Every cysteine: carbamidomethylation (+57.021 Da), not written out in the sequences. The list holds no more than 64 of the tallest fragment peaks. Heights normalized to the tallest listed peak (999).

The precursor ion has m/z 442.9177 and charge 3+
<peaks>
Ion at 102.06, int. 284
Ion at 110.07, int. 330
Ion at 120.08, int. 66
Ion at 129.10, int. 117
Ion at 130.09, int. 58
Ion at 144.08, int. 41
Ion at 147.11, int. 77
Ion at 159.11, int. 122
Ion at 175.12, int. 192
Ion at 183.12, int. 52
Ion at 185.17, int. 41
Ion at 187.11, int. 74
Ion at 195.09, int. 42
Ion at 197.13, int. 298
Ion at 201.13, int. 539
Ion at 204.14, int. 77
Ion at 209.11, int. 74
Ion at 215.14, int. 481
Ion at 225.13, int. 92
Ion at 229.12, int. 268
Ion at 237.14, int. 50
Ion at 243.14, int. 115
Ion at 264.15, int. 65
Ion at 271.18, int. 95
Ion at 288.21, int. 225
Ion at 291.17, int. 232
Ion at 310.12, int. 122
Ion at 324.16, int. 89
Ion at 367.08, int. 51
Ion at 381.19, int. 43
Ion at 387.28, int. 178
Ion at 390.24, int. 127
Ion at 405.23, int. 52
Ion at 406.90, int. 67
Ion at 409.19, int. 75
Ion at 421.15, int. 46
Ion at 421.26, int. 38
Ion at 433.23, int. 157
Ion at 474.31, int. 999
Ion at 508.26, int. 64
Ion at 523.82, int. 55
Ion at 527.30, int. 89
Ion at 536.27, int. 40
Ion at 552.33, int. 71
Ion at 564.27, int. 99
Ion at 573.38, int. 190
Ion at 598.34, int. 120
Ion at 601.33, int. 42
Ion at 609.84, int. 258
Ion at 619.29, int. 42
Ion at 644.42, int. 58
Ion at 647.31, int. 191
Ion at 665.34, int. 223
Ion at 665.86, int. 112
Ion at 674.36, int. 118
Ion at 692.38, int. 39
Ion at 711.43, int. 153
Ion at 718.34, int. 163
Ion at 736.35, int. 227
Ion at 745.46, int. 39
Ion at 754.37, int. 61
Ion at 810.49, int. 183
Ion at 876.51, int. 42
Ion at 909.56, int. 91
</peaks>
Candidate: ELAHMTAVSVLR
Estimated probability: 0.99
Modified residues: none
Precursor mass error: +14.1 ppm
Bonds covered: 9 of 11
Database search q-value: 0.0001
Organism: Carnobacterium maltaromaticum
Order not shown by the fragments: E1-L2, A3-H4
Peak assignments: 175.12 (y1), 288.21 (y2), 387.28 (y3), 474.31 (y4), 573.38 (y5), 644.42 (y6), 745.46 (y7), 876.51 (y8), 243.14 (b2), 754.37 (b7), 271.18 (y2-NH3), 225.13 (b2-H2O), 433.23 (b4-H2O), 564.27 (b5-H2O), 736.35 (b7-H2O), 102.06 (a1), 215.14 (a2), 159.11 (int VS-CO), 187.11 (int VS), 209.11 (int AH), 110.07 (imm. H)

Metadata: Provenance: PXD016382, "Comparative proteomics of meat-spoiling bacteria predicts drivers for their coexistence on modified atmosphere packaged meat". Sample conditions: material: bacterial cells; medium: meat simulation medium; time: exponential growth phase. Digestion protease: trypsin. The fragmentation method was HCD, and the measurements were made on Q Exactive HF-X.